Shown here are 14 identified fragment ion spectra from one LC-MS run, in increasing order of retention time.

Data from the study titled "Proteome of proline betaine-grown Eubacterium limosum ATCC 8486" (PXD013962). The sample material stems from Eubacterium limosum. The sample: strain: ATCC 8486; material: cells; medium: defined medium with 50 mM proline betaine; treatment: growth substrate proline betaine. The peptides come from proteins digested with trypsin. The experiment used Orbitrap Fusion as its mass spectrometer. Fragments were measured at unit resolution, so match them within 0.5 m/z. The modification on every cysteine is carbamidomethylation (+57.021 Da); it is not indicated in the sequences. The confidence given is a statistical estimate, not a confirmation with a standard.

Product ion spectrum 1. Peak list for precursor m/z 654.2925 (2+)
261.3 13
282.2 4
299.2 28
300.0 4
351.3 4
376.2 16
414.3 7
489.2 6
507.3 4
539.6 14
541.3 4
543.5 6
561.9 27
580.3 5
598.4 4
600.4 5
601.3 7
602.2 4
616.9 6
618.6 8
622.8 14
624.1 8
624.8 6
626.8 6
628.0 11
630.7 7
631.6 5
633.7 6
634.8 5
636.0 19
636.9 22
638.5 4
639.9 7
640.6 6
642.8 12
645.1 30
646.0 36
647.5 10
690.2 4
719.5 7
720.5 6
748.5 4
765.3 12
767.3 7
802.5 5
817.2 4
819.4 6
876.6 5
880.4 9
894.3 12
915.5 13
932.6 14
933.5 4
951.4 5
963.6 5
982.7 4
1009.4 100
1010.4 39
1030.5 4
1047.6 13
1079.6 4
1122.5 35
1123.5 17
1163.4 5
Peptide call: NAIDEM(+15.99)ELDNK
Assignment confidence: secure
Theoretical neutral mass: 1306.5711 Da; Share of listed intensity explained: 53%
Fragment annotation:
- y2, 261.3
- b3-NH3, 282.2
- b3, 299.2
- y3, 376.2
- b4, 414.3
- y4, 489.2
- y9(2+), 561.9
- y5-H2O, 600.4
- y5-NH3, 601.3
- precursor-H2O(2+), 645.1
- b6, 690.2
- y6, 765.3
- b7, 819.4
- y7, 894.3
- b8, 932.6
- b8 M+1, 933.5
- y8, 1009.4
- y8 M+1, 1010.4
- b9-NH3, 1030.5
- y9, 1122.5
- y9 M+1, 1123.5

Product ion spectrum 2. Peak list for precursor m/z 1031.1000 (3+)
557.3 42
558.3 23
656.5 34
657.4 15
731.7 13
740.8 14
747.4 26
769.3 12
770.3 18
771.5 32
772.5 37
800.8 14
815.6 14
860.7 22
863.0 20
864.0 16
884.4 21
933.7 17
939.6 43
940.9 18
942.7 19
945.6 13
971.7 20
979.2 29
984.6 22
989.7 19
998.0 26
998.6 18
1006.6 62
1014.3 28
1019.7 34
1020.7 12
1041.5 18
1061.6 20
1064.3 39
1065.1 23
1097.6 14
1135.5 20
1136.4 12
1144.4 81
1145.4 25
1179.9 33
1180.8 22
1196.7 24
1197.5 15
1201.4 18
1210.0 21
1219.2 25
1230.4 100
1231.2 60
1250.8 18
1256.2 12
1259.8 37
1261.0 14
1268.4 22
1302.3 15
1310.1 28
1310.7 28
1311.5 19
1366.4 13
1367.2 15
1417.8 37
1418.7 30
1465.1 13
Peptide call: QESQCTACDQCTEHCPQSIDVPEALK
Assignment confidence: secure
Theoretical neutral mass: 3090.2787 Da; Share of listed intensity explained: 42%
Fragment annotation:
- y5, 557.3
- y6, 656.5
- y6 M+1, 657.4
- y13(2+), 747.4
- y7, 771.5
- y8, 884.4
- b15-H2O(2+) or y24-H2O(3+), 939.6
- y16(2+), 942.7
- y9, 971.7
- y17(2+), 1006.6
- y18(2+), 1064.3
- y19(2+), 1144.4
- y20(2+), 1179.9
- y11, 1196.7
- y21(2+), 1230.4
- b21(2+), 1268.4
- y22(2+), 1310.1
- y24(2+), 1417.8

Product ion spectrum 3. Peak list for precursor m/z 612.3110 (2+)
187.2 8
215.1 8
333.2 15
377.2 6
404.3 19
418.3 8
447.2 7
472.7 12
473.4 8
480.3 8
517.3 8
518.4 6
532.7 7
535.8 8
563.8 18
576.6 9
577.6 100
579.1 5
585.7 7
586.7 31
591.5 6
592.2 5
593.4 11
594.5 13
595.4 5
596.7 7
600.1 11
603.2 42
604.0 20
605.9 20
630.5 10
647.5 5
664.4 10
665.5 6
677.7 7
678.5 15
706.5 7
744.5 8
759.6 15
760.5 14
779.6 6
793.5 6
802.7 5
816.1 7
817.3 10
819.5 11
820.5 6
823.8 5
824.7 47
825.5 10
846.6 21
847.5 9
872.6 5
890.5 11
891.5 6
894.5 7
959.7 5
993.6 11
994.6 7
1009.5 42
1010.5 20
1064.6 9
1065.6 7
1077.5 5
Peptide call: TLDTEALDAFK
Assignment confidence: secure
Theoretical neutral mass: 1222.6081 Da; Share of listed intensity explained: 22%
Fragment annotation:
- a2, 187.2
- b2, 215.1
- y4, 480.3
- y5, 593.4
- precursor-H2O(2+), 603.2
- y6-NH3, 647.5
- y6, 664.4
- b7, 744.5
- y7, 793.5
- y8, 894.5
- y9, 1009.5
- y9 M+1, 1010.5
- b10, 1077.5

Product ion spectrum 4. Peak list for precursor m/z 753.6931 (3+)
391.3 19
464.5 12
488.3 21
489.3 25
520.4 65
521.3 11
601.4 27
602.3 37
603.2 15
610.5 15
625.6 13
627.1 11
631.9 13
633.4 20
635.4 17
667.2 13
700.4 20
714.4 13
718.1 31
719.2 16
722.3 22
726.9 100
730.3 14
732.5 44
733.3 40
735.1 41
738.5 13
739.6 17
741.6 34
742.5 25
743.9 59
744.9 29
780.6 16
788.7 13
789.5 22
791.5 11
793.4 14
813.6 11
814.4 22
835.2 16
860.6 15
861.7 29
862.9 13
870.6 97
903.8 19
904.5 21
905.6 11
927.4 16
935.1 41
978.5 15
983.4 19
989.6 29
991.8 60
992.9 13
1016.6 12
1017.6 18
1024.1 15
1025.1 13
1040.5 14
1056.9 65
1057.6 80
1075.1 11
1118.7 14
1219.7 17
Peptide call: VHSDCAEGAITEENLIEIMK
Assignment confidence: secure
Theoretical neutral mass: 2258.0559 Da; Share of listed intensity explained: 32%; Source protein: DUF262 domain-containing protein (B2M23_14890, A0AAC9QVY6); Organism: Eubacterium limosum
Fragment annotation:
- y3, 391.3
- y4, 520.4
- y4 M+1, 521.3
- y10(2+), 610.5
- y5, 633.4
- y11(2+), 667.2
- b13(2+), 700.4
- y7, 860.6
- b16(2+), 870.6
- b9, 927.4
- b17(2+), 935.1
- y8, 989.6
- b18(2+), 991.8
- b10, 1040.5
- b19(2+), 1056.9
- y9, 1118.7
- y10, 1219.7

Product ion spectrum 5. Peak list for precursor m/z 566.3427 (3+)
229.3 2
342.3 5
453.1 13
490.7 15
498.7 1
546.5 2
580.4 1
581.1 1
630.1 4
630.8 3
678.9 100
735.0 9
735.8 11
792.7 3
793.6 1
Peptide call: LDIPVYLGATRPLLR
Assignment confidence: probable
Theoretical neutral mass: 1696.0036 Da; Share of listed intensity explained: 88%
Fragment annotation:
- b2, 229.3
- b3, 342.3
- y12(3+), 453.1
- y13(3+) or y9-NH3(2+), 490.7
- y11(2+), 630.1
- y12(2+), 678.9
- y13(2+), 735.0
- y14(2+), 792.7

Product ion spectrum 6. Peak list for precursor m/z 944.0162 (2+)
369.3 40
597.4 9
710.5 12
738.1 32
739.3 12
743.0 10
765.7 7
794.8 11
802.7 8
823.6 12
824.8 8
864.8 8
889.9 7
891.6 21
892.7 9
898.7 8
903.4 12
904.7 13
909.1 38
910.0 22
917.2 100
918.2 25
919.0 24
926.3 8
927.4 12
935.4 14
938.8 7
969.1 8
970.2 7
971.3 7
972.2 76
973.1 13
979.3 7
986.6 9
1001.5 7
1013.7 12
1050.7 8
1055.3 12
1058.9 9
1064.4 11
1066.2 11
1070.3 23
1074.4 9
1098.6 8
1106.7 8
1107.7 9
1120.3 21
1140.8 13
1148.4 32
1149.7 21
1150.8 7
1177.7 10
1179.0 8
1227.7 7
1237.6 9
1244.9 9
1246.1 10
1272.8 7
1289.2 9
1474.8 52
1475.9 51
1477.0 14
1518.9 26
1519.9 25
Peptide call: VAELPDNPDIIILDPPR
Assignment confidence: probable
Theoretical neutral mass: 1886.0149 Da; Share of listed intensity explained: 26%
Fragment annotation:
- y3, 369.3
- y5, 597.4
- y6, 710.5
- y13(2+), 738.1
- y7, 823.6
- y7 M+1, 824.8
- b11, 1177.7
- b12-H2O, 1272.8
- y13, 1474.8
- y13 M+1, 1475.9
- b14, 1518.9
- b14 M+1, 1519.9

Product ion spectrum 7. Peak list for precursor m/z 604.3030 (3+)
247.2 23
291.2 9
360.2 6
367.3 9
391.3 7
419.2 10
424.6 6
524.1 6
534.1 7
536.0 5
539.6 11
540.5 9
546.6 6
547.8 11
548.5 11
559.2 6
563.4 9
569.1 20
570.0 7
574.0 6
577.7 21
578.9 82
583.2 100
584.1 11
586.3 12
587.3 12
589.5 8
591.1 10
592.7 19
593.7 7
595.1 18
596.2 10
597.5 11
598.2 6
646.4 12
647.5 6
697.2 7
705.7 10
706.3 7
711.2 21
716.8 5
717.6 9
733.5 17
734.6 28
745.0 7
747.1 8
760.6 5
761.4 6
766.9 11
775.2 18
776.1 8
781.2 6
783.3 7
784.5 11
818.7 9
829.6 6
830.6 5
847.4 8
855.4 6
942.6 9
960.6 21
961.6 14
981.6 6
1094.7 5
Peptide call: DFQIDAAGYLAQVQSGK
Assignment confidence: probable
Theoretical neutral mass: 1809.8897 Da; Share of listed intensity explained: 26%; Source protein: Uncharacterized protein (B2M23_09160, A0AAC9QU81); Organism: Eubacterium limosum
Fragment annotation:
- y3, 291.2
- b3, 391.3
- y4, 419.2
- b10(2+), 547.8
- b11(2+), 583.2
- y6, 646.4
- y14(2+), 711.2
- y7, 717.6
- b7, 761.4
- y15(2+), 775.2
- b10, 1094.7

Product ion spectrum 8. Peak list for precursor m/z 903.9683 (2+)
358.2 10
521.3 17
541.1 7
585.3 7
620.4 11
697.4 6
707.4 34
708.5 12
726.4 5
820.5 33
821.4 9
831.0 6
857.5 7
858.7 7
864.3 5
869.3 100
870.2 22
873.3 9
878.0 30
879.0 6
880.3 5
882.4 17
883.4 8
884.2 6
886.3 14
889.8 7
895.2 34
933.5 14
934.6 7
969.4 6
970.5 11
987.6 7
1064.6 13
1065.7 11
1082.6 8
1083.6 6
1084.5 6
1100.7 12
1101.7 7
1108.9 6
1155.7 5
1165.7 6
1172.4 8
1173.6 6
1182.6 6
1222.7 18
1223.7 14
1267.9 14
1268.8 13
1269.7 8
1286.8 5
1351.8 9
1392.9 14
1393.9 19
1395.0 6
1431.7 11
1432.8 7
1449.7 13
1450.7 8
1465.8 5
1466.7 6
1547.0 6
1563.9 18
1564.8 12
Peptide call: LDLNEGTMILSVYNPK
Assignment confidence: secure
Theoretical neutral mass: 1805.9233 Da; Share of listed intensity explained: 49%
Fragment annotation:
- y3, 358.2
- y4, 521.3
- b5, 585.3
- y5, 620.4
- y6, 707.4
- y6 M+1, 708.5
- b7-NH3, 726.4
- y7, 820.5
- y7 M+1, 821.4
- b8-NH3, 857.5
- precursor-H2O(2+), 895.2
- y8, 933.5
- y8 M+1, 934.6
- b9-H2O, 969.4
- b9-NH3, 970.5
- b9, 987.6
- y9, 1064.6
- y9 M+1, 1065.7
- b10-H2O, 1082.6
- b10, 1100.7
- b10 M+1, 1101.7
- y10, 1165.7
- y11, 1222.7
- y11 M+1, 1223.7
- b12, 1286.8
- y12, 1351.8
- b13, 1449.7
- b13 M+1, 1450.7
- y13, 1465.8
- b14, 1563.9
- b14 M+1, 1564.8

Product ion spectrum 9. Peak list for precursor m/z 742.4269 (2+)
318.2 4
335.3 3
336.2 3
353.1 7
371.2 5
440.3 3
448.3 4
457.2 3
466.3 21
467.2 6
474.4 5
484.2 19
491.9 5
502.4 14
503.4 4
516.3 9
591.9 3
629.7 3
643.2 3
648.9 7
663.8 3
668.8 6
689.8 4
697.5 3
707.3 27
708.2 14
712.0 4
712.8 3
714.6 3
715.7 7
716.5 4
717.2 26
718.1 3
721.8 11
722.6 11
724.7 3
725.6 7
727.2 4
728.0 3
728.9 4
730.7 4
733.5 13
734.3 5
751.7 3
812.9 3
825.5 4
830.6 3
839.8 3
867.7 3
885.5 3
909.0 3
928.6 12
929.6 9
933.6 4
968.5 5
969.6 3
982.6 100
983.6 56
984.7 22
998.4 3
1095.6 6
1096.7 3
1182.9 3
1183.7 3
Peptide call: STLSLPGQALDLLR
Assignment confidence: probable
Theoretical neutral mass: 1482.8406 Da; Share of listed intensity explained: 44%
Fragment annotation:
- b4-H2O, 371.2
- a5, 474.4
- b5-H2O, 484.2
- b5, 502.4
- b5 M+1, 503.4
- y4, 516.3
- precursor-H2O(2+), 733.5
- y8, 885.5
- b10, 968.5
- b10 M+1, 969.6
- y9, 982.6
- y9 M+1, 983.6
- y10, 1095.6
- y10 M+1, 1096.7

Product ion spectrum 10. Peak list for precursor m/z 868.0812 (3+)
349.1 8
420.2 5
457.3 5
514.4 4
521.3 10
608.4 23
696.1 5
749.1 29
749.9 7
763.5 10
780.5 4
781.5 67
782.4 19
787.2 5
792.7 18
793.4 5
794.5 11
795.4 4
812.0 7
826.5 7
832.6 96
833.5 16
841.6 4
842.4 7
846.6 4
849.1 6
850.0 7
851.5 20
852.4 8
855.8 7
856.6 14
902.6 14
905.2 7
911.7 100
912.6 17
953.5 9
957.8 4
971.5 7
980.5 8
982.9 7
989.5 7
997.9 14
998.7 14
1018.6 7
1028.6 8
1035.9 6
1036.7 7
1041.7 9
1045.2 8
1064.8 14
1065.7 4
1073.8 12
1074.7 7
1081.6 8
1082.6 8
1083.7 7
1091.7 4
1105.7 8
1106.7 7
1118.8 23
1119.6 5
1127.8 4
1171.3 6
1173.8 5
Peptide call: LEDVGPGIPNVDLAMTEGWSTASDK
Assignment confidence: secure
Theoretical neutral mass: 2601.2268 Da; Share of listed intensity explained: 52%; Source protein: ATP-binding protein (rsbT, A0A6N3F552); Organism: Eubacterium limosum
Fragment annotation:
- y3, 349.1
- y4, 420.2
- b4, 457.3
- b5, 514.4
- y5, 521.3
- y6, 608.4
- b8-H2O, 763.5
- b8, 781.5
- b8 M+1, 782.4
- y7, 794.5
- y7 M+1, 795.4
- b16(2+), 812.0
- y8, 851.5
- y8 M+1, 852.4
- y17-H2O(2+), 902.6
- y17(2+), 911.7
- y9, 980.5
- b19(2+), 997.9
- b20(2+), 1041.7
- y20(2+), 1045.2
- y21-H2O(2+), 1064.8
- y21(2+), 1073.8
- y10, 1081.6
- b11, 1091.7
- b22-H2O(2+), 1118.8
- b22(2+), 1127.8
- b23(2+), 1171.3

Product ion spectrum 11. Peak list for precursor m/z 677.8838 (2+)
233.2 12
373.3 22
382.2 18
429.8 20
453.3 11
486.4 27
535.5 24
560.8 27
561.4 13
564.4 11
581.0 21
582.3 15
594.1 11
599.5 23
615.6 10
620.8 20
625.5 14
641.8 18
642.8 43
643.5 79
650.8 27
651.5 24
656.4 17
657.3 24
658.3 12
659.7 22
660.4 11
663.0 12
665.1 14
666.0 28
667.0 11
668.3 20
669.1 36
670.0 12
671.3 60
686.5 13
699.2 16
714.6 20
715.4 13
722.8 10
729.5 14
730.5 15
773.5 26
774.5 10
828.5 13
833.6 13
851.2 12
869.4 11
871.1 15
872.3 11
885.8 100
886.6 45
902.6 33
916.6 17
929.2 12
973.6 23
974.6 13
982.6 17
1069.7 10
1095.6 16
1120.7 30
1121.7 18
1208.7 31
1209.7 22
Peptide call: SFFAESSLLLIK
Assignment confidence: secure
Theoretical neutral mass: 1353.7544 Da; Share of listed intensity explained: 30%; Source protein: CRISPR-associated protein Csh1 (B2M23_03885, A0AAC9QSA1); Organism: Eubacterium limosum
Fragment annotation:
- y3, 373.3
- b3, 382.2
- b4, 453.3
- y4, 486.4
- b5, 582.3
- y5, 599.5
- precursor-H2O(2+), 669.1
- y6, 686.5
- y7, 773.5
- y7 M+1, 774.5
- b8, 869.4
- y8, 902.6
- y9, 973.6
- y9 M+1, 974.6
- b9, 982.6
- b10, 1095.6
- y10, 1120.7
- y10 M+1, 1121.7
- b11, 1208.7
- b11 M+1, 1209.7

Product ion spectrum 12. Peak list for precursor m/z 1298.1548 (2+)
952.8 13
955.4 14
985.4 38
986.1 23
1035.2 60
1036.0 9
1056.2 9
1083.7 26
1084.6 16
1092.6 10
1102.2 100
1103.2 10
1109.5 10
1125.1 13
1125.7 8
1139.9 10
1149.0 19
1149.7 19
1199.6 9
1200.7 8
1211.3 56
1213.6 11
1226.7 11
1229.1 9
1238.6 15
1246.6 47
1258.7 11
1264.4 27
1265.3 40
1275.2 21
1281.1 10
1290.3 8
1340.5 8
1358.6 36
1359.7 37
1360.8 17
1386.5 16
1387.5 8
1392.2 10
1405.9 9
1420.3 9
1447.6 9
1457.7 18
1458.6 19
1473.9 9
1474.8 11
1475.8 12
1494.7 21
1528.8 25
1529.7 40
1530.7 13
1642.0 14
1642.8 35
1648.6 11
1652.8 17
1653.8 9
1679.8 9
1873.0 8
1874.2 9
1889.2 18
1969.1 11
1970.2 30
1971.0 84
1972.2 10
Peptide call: AVEIDVPMVIAVCDMGGNTVLVHR
Assignment confidence: probable
Theoretical neutral mass: 2594.3019 Da; Share of listed intensity explained: 26%; Source protein: DNA polymerase III subunit delta (B2M23_15980, A0AAC9QWA2); Organism: Eubacterium limosum
Fragment annotation:
- y9, 952.8
- y18(2+), 985.4
- y10, 1083.7
- y10 M+1, 1084.6
- b23(2+), 1211.3
- y12, 1358.6
- y12 M+1, 1359.7
- y13, 1457.7
- y13 M+1, 1458.6
- b14-H2O, 1494.7
- y14, 1528.8
- y15, 1642.0
- y18, 1969.1

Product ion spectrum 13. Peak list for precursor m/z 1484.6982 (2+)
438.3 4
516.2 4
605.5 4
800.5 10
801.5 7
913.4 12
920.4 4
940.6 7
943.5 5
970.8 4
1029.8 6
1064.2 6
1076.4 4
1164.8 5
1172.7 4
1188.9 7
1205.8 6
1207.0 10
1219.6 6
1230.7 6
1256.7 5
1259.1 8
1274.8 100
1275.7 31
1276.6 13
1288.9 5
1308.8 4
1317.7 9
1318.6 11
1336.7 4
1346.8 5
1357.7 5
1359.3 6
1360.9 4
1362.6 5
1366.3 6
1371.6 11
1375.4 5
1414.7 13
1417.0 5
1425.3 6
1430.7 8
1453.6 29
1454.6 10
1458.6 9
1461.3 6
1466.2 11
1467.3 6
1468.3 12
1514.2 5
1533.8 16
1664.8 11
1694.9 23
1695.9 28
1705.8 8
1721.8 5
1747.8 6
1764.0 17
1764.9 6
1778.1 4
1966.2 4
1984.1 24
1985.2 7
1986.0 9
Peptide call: GYNPVNQIVGYVMSGDPTYITSHNDAR
Assignment confidence: probable
Theoretical neutral mass: 2967.3821 Da; Share of listed intensity explained: 49%
Fragment annotation:
- y7, 800.5
- y8, 913.4
- b11, 1205.8
- y22(2+), 1219.6
- y11-H2O, 1256.7
- y11, 1274.8
- y11 M+1, 1275.7
- y24-H2O(2+), 1308.8
- y24(2+), 1317.7
- y14, 1533.8
- y15, 1664.8
- b16, 1694.9
- b16 M+1, 1695.9
- y16, 1764.0
- y16 M+1, 1764.9
- y18, 1984.1
- y18 M+1, 1985.2

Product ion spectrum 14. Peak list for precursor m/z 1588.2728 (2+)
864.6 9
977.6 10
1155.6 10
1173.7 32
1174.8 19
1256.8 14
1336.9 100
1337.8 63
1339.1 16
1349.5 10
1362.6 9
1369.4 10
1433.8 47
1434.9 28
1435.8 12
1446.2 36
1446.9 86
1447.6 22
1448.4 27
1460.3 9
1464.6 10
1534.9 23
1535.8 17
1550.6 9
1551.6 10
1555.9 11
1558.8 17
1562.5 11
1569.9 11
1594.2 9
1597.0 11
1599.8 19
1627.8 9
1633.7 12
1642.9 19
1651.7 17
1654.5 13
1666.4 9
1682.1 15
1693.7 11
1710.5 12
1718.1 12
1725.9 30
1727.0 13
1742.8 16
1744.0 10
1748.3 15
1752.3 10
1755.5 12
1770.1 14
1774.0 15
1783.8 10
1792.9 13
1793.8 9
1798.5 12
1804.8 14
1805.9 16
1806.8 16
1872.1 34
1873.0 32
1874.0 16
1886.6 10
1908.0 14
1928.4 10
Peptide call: NVAGLEGANSIELDEETPYPVISLMEEQK
Assignment confidence: probable
Theoretical neutral mass: 3174.5278 Da; Share of listed intensity explained: 41%; Source protein: CTP synthase (pyrG, A0AAC9QYV7); Organism: Eubacterium limosum
Fragment annotation:
- y7, 864.6
- y8, 977.6
- b12, 1155.6
- y10, 1173.7
- y10 M+1, 1174.8
- y11, 1336.9
- y11 M+1, 1337.8
- y12, 1433.8
- y12 M+1, 1434.9
- y26(2+), 1446.2
- y13, 1534.9
- y13 M+1, 1535.8
- b17-NH3, 1725.9
- b17-NH3 M+1, 1727.0
- b17, 1742.8
- y15, 1792.9
- y15 M+1, 1793.8
- y16, 1908.0